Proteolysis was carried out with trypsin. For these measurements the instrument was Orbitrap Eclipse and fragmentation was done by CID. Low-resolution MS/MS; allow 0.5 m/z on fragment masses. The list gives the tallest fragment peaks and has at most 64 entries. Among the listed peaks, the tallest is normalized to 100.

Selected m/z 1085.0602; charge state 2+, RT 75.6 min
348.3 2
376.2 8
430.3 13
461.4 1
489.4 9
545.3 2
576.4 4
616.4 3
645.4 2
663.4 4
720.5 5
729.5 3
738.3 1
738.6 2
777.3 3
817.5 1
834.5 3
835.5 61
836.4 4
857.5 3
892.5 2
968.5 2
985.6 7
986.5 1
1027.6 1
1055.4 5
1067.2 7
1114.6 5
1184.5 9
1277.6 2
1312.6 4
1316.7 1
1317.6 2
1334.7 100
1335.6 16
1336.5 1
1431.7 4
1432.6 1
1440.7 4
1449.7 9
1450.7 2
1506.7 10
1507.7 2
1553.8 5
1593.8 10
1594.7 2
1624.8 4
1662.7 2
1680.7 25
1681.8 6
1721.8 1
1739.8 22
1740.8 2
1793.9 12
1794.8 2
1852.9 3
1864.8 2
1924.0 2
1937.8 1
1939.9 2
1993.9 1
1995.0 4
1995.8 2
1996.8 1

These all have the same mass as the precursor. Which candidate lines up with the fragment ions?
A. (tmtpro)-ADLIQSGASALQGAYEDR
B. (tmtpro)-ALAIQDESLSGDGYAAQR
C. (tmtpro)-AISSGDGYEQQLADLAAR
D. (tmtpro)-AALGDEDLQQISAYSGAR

Chosen: C ((tmtpro)-AISSGDGYEQQLADLAAR). A count of matched b and y ions gives 3 for A, 5 for B, 31 for C and 5 for D.

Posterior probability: 0.99
Fragment annotation: 1334.7 = y12 | 835.5 = b6 | 1680.7 = y16 | 1739.8 = b14 | 1335.6 = y12 iso1 | 430.3 = y4 | 1793.9 = y17 | 1506.7 = y14 | 1593.8 = y15 | 489.4 = b2 | 1184.5 = b9 | 1449.7 = y13 | 376.2 = b1 | 985.6 = y9 | 1681.8 = y16 iso1 | 1553.8 = b12 | 1055.4 = b8 | 720.5 = b5 | 1114.6 = y10 | 836.4 = b6 iso1 | 1431.7 = y13-H2O | 576.4 = b3 | 1440.7 = b11 | 1624.8 = b13 | 1312.6 = b10 | 663.4 = b4 | 1995.0 = b17 | 729.5 = y7 | 857.5 = y8 | 616.4 = y6 | 1852.9 = b15 | 1794.8 = y17 iso1 | 1317.6 = y12-NH3 | 1740.8 = b14 iso1 | 1277.6 = y11 | 545.3 = y5 | 1594.7 = y15 iso1 | 1507.7 = y14 iso1 | 1924.0 = b16 | 892.5 = b7 | 645.4 = b4-H2O | 348.3 = a1 | 1450.7 = y13 iso1 | 1995.8 = b17 iso1 | 1662.7 = y16-H2O | 461.4 = a2 | 817.5 = b6-H2O | 1316.7 = y12-H2O | 986.5 = y9 iso1